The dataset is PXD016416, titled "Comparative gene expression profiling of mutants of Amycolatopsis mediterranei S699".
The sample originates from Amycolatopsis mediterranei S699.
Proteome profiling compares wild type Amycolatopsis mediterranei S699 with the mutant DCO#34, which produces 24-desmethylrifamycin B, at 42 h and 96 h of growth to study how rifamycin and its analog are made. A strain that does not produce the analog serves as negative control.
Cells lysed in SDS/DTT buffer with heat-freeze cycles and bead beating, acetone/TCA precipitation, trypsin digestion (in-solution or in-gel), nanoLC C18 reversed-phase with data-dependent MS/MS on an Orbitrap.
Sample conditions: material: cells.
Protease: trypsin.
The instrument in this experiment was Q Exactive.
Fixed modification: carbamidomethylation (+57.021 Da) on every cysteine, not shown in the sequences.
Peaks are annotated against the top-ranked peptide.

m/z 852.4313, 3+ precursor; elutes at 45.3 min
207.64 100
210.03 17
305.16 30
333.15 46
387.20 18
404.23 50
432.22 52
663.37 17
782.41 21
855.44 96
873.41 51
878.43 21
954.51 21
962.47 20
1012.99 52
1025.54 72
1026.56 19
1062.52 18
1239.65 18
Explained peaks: 855.44: y7, 954.51: y8, 1025.54: y9, 782.41: y14++, 962.47: y18++, 1012.99: y19++, 1062.52: y20++, 333.15: b4, 432.22: b5, 305.16: a4, 404.23: a5
Match: AGGFVVTGTDSPLDNVAVSTHQNLR (probable, 90%)
Modifications: none; Formula: C109H175N33O38; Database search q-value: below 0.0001; Organism: Amycolatopsis mediterranei; Neutral mass: 2554.272 Da; Residues whose order the peaks leave open: A1-F4, G8-S11, P12-V16, S19-R25